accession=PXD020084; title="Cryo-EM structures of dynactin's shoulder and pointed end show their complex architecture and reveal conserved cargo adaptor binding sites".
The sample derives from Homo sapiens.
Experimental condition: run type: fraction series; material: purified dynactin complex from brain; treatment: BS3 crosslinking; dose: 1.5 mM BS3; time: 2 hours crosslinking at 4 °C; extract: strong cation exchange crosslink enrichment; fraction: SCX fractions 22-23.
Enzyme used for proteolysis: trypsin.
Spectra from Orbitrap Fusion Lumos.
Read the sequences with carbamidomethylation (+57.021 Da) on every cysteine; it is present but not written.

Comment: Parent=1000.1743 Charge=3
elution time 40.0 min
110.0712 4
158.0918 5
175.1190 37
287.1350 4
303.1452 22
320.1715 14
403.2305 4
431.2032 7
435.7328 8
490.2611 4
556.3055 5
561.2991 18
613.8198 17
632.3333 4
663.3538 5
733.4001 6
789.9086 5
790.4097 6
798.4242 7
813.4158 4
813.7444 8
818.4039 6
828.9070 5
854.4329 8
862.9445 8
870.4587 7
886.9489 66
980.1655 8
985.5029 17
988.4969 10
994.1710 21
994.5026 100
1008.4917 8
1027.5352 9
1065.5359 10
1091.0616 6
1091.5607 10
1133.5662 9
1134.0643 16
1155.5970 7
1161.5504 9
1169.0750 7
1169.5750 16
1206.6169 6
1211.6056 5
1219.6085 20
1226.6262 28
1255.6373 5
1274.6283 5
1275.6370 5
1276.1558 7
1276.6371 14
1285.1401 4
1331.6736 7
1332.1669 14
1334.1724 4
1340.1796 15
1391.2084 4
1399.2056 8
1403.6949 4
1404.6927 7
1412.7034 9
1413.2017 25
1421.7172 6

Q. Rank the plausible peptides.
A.
1) YRQLTAHLQDVNRELTNQQEASVER (near certain, 99%)

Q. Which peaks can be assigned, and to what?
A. 994.5026: prec-NH3^3, 886.9489: y15^2, 175.1190: y1, 1226.6262: b10, 1413.2017: b24^2+i, 303.1452: b2-NH3, 994.1710: prec-H2O^3, 1219.6085: b20^2, 561.2991: y5, 613.8198: b10^2, 1169.5750: y20^2+i, 1134.0643: y19^2+i, 1340.1796: y23^2, 1332.1669: y23-NH3^2+i, 320.1715: b2, 1091.5607: b18^2+i, 1412.7034: b24^2, 1133.5662: y19^2, 1161.5504: y10, 435.7328: b7^2, 854.4329: b14-NH3^2, 1008.4917: y17^2, 862.9445: b14^2, 1331.6736: y23-NH3^2, 1276.1558: y22^2, 431.2032: b3-NH3, 798.4242: b13^2, 1169.0750: y20^2, 870.4587: b7, 733.4001: b6, 790.4097: b13-NH3^2+i, 1091.0616: b18^2, 818.4039: y7, 1421.7172: b12-H2O, 1275.6370: y11+i, 828.9070: y14-NH3^2, 158.0918: y1-NH3, 1274.6283: y11, 663.3538: b11^2, 556.3055: b9^2, 789.9086: b13-NH3^2, 287.1350: y2-NH3, 110.0712: immonium H, 403.2305: y3, 490.2611: y4

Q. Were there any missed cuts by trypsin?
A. Total missed: 2 (after R2 and R13).

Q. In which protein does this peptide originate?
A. Dynactin subunit 1 (DCTN1, Q14203), residues 520 to 544.

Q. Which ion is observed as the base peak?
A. The ion prec-NH3^3 accounts for m/z 994.5026: the whole peptide after loss of ammonia.